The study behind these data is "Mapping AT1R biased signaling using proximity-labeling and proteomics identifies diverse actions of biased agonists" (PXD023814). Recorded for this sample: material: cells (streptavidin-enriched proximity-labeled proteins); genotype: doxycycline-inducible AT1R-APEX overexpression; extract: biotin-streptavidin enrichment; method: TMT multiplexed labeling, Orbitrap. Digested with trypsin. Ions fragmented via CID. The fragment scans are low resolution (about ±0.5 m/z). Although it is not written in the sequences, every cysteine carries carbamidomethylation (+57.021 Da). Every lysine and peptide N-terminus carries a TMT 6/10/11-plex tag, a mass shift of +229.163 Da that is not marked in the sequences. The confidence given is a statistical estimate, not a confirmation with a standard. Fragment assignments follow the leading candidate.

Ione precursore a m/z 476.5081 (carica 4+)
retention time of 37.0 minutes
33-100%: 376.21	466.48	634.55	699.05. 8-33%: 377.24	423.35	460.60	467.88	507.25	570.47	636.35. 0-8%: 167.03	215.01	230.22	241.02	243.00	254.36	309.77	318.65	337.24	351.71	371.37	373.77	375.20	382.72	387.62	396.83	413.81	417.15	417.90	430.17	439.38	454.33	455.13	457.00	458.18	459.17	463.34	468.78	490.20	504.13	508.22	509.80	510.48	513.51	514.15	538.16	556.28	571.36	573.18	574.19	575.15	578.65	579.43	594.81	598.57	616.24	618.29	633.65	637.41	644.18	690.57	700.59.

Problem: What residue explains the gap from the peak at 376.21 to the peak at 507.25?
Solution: Measured gap 131.04 versus residue mass 131.04: a match to methionine (M).

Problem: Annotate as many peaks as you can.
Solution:
y1	376.21
y1 iso1	377.24
y2-NH3	490.20
y2	507.25
y2 iso1	508.22
b9++	570.47
b4	574.19
b4 iso1	575.15
y3-H2O	618.29
b10++	634.55
y3	636.35
y3 iso1	637.41
b11++	699.05

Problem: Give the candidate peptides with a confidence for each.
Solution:
  GTADVTHDLQEMK, 0.99

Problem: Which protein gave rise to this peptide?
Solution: Solute carrier family 2, facilitated glucose transporter member 1 (SLC2A1, P11166), residues 233 to 245.

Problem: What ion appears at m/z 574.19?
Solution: That peak, m/z 574.19, is b4: the first 4 residues (GTAD), charge 1+.

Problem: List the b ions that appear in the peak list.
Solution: b4, b9, b10 and b11.